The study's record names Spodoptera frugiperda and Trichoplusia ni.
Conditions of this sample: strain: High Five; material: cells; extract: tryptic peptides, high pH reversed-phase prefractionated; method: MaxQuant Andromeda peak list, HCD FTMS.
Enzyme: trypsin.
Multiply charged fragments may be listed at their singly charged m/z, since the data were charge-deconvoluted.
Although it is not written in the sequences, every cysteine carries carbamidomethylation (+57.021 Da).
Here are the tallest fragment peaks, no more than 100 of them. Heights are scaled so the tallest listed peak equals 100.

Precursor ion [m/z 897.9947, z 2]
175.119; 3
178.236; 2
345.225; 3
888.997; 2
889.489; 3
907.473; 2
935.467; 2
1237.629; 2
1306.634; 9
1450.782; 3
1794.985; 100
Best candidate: SIGLGLGANGEPLRDVAR
ID confidence: uncertain
Peak annotations:
y1: 175.119
y3: 345.225
parent-H2O^2: 888.997
parent-NH3^2: 889.489
y12-NH3: 1237.629
b15: 1450.782
parent: 1794.985